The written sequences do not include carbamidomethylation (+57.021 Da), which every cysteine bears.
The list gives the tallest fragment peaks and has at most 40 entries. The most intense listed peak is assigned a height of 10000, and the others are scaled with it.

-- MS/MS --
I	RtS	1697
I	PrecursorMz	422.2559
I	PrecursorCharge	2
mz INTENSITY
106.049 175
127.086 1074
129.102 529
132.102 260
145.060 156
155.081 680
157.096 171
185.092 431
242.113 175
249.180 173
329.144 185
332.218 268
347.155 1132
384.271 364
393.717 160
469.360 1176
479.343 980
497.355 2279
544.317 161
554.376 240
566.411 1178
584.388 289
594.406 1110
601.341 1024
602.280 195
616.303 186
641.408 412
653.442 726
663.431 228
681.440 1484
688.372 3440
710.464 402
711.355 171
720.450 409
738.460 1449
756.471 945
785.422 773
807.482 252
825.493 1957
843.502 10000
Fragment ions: y1 +S 106.049, y4 +PSG 347.155, b3 +RVK 384.271, b4 +L 497.355, b4++ 249.180, b5 +P 594.406, b6 +S 681.440, b7 +G 738.460, y2-H2O 145.060, y4-H2O 329.144, b4-H2O 479.343, b6-H2O 663.431, b6-H2O++ 332.218, b7-H2O 720.450, a4 469.360, a5 566.411, a6 653.442, a7 710.464, precursor 843.502, internal-PSG 242.113
Candidate peptides:
#1 RVKLPSGS	98%
PTMs: none
Calculated monoisotopic mass: 842.4974 Da
Error: -0.2 ppm
Bond coverage: 5 of 7
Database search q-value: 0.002
Protein: Large ribosomal subunit protein uL2 (RPL8, P62917)
Organism: Homo sapiens
Measured neutral mass: 842.497 Da

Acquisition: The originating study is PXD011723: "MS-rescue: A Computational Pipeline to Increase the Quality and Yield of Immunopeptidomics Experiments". The sample was obtained from Homo sapiens. Recorded for this sample: strain: Jurkat; material: cells; health: T-cell acute lymphoblastic leukemia; treatment: lysis with sodium deoxycholate; dose: 0.25% (w/v); extract: HLA class I immunoprecipitation (W6/32); fraction: pooled even fractions. The peptides were measured without protease digestion. Instrument = Orbitrap Fusion Lumos.